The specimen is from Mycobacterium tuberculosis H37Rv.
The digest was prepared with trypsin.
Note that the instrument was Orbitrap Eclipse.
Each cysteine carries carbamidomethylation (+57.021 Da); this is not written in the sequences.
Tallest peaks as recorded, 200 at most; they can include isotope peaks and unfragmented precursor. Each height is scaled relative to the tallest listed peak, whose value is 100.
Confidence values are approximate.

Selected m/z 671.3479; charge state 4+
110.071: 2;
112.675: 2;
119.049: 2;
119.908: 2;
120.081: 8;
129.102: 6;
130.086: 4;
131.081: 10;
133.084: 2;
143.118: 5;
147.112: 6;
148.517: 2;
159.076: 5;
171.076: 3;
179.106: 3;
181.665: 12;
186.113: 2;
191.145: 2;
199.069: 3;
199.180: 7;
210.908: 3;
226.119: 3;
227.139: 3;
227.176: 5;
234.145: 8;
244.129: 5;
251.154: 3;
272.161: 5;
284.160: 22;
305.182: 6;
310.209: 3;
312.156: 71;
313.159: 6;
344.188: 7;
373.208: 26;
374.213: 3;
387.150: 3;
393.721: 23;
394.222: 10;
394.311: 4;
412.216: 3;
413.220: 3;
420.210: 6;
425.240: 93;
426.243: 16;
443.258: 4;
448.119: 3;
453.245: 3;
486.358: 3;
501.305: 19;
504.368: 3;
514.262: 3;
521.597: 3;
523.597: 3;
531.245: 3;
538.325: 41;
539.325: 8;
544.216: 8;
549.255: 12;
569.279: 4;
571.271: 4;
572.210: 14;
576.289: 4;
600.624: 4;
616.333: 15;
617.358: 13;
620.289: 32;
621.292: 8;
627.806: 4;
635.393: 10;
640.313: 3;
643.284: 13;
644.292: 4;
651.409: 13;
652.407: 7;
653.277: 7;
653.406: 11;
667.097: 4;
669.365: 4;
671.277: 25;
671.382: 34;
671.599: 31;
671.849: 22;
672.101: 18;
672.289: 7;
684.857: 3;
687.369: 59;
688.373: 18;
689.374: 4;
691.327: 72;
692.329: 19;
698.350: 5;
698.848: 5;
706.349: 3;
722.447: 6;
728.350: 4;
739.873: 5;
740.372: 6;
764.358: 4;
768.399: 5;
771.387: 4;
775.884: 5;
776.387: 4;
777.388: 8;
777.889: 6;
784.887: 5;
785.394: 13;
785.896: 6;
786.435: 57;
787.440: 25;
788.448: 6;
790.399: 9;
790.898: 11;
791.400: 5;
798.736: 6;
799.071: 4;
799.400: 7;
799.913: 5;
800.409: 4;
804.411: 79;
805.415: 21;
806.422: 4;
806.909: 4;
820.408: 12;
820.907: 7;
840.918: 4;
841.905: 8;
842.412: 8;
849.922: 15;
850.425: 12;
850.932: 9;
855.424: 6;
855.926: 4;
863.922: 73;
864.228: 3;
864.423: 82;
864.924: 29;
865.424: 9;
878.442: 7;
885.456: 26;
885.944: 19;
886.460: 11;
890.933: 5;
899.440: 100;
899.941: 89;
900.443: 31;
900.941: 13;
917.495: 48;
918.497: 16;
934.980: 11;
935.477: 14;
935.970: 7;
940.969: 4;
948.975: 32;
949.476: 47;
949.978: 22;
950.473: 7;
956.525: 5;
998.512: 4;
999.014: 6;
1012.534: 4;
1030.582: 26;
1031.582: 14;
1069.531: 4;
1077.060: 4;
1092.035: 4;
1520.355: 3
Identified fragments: y1 +K at 147.112; y3 +PE at 373.208; y4 +K at 501.305; y4++ at 251.154; y5 +D at 616.333; y6 +A at 687.369; y6++ at 344.188; y7 +V at 786.435; y7++ at 393.721; y8++ +V at 443.258; y15++ at 849.922; y16++ +G at 878.442; y23+++ at 804.411; b2 +SA at 159.076; b3 +L at 272.161; b5 +QN at 514.262; y1-H2O at 129.102; y1-NH3 at 130.086; y6-H2O at 669.365; y14-NH3++ at 784.887; y15-H2O++ at 840.918; a2 at 131.081; parent-NH3++++ at 667.097; internal-ADKP at 412.216; Imm-F at 120.081; y3 isotope at 374.213; y7++ isotope at 394.222; y6 isotope at 688.373; y6 2nd isotope at 689.374; y7 isotope at 787.440; y7 2nd isotope at 788.448; y15++ isotope at 850.425; y15++ 2nd isotope at 850.932
Match: SALQNAASIAGLFLTTEAVVADKPEK plus a calcium ion in place of two protons (+37.947 Da), site not determined, 90%